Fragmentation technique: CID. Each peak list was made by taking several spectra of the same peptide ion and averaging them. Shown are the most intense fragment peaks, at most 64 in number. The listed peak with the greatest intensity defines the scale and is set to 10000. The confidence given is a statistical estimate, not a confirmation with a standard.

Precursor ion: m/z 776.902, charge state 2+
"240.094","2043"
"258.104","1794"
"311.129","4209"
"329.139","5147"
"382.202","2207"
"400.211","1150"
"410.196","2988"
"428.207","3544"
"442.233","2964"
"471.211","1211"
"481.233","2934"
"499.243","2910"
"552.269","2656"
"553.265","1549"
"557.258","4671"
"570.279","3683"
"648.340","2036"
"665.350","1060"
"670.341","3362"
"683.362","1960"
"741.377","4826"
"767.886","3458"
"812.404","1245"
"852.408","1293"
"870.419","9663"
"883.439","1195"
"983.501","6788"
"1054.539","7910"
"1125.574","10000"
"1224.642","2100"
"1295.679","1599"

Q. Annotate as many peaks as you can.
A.
442.233 y4
557.258 y5
670.341 y6
741.377 y7
870.419 y8
983.501 y9
1054.539 y10
1125.574 y11
1224.642 y12
1295.679 y13
648.340 y13^2
258.104 b2
329.139 b3
428.207 b4
499.243 b5
570.279 b6
683.362 b7
812.404 b8
883.439 b9
852.408 y8-H2O
240.094 b2-H2O
311.129 b3-H2O
410.196 b4-H2O
481.233 b5-H2O
552.269 b6-H2O
665.350 b7-H2O
400.211 a4
767.886 precursor-H2O^2
553.265 b6-H2O isotope

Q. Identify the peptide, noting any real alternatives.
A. EQAVAAIEALN(+0.98)GTHK (secure, 99%)

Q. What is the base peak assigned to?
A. The peak at m/z 1125.574 belongs to y11, i.e. the last 11 residues (AAIEALNGTHK), charge 1+.